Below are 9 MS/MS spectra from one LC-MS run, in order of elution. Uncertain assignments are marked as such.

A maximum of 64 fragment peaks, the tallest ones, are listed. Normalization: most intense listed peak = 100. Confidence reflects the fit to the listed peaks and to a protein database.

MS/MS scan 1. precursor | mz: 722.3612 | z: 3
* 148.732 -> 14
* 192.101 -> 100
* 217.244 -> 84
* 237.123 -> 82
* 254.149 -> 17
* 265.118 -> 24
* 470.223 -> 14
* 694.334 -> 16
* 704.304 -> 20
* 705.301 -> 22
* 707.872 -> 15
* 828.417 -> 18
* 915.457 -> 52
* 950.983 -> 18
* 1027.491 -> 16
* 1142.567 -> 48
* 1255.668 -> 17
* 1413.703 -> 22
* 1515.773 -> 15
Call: YTGTDLTGTLNLSAEKDHTK
Certainty: 0.90
Mods: none
Theoretical neutral mass: 2164.0648 Da
Annotated peaks: 237.123: a2; 915.457: y8; 1142.567: y10; 265.118: b2; 828.417: y7; 950.983: y18++; 1255.668: y11

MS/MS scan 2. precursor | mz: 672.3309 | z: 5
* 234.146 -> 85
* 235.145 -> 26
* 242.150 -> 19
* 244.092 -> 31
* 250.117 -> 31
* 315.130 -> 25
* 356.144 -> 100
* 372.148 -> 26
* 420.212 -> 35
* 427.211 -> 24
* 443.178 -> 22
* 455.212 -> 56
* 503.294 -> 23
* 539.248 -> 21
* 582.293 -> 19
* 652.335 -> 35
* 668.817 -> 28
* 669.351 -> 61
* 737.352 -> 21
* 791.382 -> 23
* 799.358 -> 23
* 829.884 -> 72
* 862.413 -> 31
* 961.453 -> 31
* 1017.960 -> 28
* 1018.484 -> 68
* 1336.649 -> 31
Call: LAINEAGISPEEVNYVNAHGTSTQANEKGESK
Certainty: 0.90
Mods: none
Theoretical neutral mass: 3356.6121 Da
Annotated peaks: 356.144: int PEE; 234.146: y2; 829.884: y16++; 669.351: b7; 455.212: int PEEV; 420.212: y4; 652.335: b7-NH3; 862.413: y8; 244.092: int NE; 1336.649: y13; 1017.960: y19++; 668.817: y13++; 372.148: int NEAG; 315.130: int NEA; 427.211: y12+++; 791.382: y7; 443.178: int SPEE; 737.352: y14++; 242.150: int AGI

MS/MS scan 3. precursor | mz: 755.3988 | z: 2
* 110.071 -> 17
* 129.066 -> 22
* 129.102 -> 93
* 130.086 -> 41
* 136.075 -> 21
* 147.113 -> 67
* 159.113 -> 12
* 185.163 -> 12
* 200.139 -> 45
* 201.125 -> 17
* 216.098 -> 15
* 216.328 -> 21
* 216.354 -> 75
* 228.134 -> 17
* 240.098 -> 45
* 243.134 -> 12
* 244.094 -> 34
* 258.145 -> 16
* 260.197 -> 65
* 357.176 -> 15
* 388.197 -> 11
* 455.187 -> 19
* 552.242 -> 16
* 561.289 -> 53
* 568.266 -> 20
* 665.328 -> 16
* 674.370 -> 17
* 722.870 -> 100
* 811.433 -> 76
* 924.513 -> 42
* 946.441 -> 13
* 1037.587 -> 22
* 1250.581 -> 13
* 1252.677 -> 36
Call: EQSQLIHLADDLK
Certainty: 0.99
Mods: none
Theoretical neutral mass: 1508.7835 Da
Annotated peaks: 129.102: y1-H2O; 811.433: y7; 147.113: y1; 260.197: y2; 561.289: y5; 240.098: b2-H2O; 924.513: y8; 130.086: y1-NH3; 1252.677: y11; 1037.587: y9; 568.266: b5-H2O; 455.187: b4-H2O; 110.071: imm(H); 674.370: y6; 216.098: int QS; 1250.581: b11

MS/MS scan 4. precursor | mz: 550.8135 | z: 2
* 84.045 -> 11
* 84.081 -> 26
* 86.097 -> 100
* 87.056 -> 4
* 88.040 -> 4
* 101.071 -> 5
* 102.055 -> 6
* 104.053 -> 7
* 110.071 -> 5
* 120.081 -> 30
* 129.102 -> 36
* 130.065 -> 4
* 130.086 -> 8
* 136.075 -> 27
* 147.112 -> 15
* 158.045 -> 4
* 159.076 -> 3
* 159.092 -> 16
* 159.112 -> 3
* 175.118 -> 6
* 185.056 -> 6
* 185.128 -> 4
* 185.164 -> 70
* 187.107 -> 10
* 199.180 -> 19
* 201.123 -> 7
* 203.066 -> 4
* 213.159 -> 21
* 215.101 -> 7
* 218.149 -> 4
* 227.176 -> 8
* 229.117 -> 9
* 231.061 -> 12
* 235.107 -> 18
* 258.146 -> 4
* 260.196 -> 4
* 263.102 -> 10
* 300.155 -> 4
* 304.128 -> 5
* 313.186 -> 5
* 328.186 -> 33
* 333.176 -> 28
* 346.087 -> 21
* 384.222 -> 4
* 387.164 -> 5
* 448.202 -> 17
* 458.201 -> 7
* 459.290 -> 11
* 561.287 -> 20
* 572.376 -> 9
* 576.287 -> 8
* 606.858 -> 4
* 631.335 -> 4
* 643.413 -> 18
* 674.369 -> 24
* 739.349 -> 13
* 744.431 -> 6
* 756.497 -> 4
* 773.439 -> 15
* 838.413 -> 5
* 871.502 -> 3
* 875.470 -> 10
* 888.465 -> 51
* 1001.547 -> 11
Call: VLDVLLDGEK
Certainty: 0.99
Mods: none
Theoretical neutral mass: 1099.6125 Da
Annotated peaks: 86.097: imm(L/I); 185.164: a2; 888.465: y8; 129.102: y1-H2O; 328.186: b3; 333.176: y3; 84.081: imm(K-NH3); 674.369: y6; 213.159: b2; 561.287: y5; 199.180: int LL-CO; 448.202: y4; 773.439: y7; 147.112: y1; 84.045: imm(E-H2O); 1001.547: y9; 187.107: int DV-CO; 229.117: int LD; 130.086: y1-NH3; 227.176: int LL; 215.101: int DV; 201.123: int LD-CO; 102.055: imm(E); 258.146: y2-H2O; 88.040: imm(D)

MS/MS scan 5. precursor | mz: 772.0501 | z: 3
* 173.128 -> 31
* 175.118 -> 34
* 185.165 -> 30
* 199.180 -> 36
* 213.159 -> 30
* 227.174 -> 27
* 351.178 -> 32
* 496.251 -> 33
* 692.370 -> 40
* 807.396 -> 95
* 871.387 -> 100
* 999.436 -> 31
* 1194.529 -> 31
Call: LLVNHLYQGNYQDIM[Oxidation]TGYR
Certainty: 0.90
Mods: oxidation on M15
Theoretical neutral mass: 2313.1212 Da
Annotated peaks: 871.387: y7; 807.396: y7-CH4SO; 692.370: y6-CH4SO; 199.180: a2; 175.118: y1; 496.251: y4; 351.178: int VNH; 999.436: y8; 185.165: int LV-CO; 213.159: int LV; 227.174: b2

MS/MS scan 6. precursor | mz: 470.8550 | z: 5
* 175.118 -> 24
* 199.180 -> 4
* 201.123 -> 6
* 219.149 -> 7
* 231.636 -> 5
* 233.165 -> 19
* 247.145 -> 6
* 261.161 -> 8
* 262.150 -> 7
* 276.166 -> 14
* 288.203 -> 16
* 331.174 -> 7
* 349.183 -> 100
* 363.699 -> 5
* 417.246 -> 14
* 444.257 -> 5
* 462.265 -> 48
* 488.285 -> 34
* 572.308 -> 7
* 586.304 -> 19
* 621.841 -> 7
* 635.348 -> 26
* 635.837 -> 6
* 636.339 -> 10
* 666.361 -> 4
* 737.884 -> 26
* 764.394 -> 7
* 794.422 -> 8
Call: IFITHLHGDHVFGLPGFLSSR
Certainty: 0.99
Mods: none
Theoretical neutral mass: 2349.2382 Da
Annotated peaks: 349.183: y3; 462.265: y4; 737.884: b13++; 175.118: y1; 233.165: a2; 586.304: b10++; 417.246: int VFGL; 261.161: b2; 794.422: b14++; 331.174: y3-H2O; 219.149: int VF-CO; 262.150: y2; 247.145: int VF; 201.123: int LS; 635.837: b11++; 231.636: y4++; 444.257: y4-H2O; 666.361: y6

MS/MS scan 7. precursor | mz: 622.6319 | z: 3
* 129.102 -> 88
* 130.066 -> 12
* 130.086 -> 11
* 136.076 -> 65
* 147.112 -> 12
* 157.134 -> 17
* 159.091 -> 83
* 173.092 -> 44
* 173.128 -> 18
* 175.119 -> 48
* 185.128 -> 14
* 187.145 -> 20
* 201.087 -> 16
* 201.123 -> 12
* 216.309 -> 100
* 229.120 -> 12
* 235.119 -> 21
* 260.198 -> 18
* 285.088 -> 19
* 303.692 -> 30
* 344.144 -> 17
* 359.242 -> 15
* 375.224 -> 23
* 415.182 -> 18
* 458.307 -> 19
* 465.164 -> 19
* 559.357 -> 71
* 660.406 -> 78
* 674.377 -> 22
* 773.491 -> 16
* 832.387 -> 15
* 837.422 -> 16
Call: AELDDLAWDYDAIDIK
Certainty: 0.90
Mods: none
Theoretical neutral mass: 1864.8731 Da
Annotated peaks: 129.102: y1-H2O; 159.091: imm(W); 136.076: imm(Y); 173.092: a2; 375.224: y3; 674.377: y6; 465.164: int DYDA; 260.198: y2; 415.182: int DDLA; 344.144: int LDD; 837.422: y7; 201.087: b2; 147.112: y1; 130.086: y1-NH3

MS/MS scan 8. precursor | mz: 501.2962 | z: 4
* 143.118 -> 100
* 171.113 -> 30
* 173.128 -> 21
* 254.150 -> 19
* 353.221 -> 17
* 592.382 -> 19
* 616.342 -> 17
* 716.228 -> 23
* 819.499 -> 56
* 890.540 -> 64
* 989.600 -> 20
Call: GLATGVIGTAATVAGAVFAVKK
Certainty: 0.60
Competing matches: other 0.40
Annotated peaks: 143.118: a2; 890.540: y9; 819.499: y8; 171.113: b2; 989.600: y10; 592.382: y5

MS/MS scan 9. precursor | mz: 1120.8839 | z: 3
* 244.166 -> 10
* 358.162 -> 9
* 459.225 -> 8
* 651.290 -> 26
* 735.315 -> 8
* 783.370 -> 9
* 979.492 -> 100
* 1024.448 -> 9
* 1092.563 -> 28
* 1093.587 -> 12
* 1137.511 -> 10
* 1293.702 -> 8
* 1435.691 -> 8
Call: AQNAHEPEFLQAVEEVFESLIPVFDNYPK
Certainty: 0.90
Mods: none
Theoretical neutral mass: 3359.6350 Da
Annotated peaks: 979.492: y8; 1092.563: y9; 651.290: b6; 244.166: y2; 1137.511: b10; 783.370: y6; 1024.448: b9; 358.162: int VEE; 459.225: int PVFD; 1435.691: b13

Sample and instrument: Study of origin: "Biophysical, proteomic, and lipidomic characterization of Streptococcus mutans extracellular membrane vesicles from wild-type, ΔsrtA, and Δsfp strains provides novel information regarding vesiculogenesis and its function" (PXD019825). This one is from Streptococcus mutans serotype C. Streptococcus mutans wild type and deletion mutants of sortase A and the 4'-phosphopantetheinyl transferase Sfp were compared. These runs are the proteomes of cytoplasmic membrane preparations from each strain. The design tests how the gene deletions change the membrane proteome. Bligh and Dyer protein extraction, trypsin/Lys-C digestion, nanoLC on C18 with a 260 min gradient, Q Exactive HF Orbitrap, label-free, data-dependent acquisition. Sample conditions: material: cytoplasmic membrane; medium: Terleckyj defined medium; genotype: srtA deletion. Digested with trypsin. Recorded on Q Exactive HF.